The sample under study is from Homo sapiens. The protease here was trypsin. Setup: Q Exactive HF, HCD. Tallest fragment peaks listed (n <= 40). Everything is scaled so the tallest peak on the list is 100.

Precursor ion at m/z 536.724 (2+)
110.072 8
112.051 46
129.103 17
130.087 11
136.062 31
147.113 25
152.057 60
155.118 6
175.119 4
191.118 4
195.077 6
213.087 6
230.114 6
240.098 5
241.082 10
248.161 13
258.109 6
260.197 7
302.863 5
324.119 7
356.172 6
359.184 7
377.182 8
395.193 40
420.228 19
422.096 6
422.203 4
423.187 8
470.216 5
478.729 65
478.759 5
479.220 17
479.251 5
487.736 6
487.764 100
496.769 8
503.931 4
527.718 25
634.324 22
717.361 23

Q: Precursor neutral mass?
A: Mass (neutral) 1071.433 Da, computed as (m/z − 1.00728) × 2.

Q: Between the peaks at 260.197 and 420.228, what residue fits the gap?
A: The residue matching the gap of 160.031 is cysteine (C) with carbamidomethylation, residue mass 160.031.

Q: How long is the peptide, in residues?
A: Number of residues: 8.

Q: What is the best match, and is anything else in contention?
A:
1) QET(+79.97)VDC(+57.02)LK: secure

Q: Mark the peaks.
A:
147.113: y1
260.197: y2
420.228: y3
634.324: y5
258.109: b2
129.103: y1-H2O
130.087: y1-NH3
717.361: y6-H3PO4
359.184: y6-H3PO4^2
240.098: b2-H2O
241.082: b2-NH3
422.096: b3-NH3
230.114: a2
487.736: p-H3PO4^2
527.718: p-H2O^2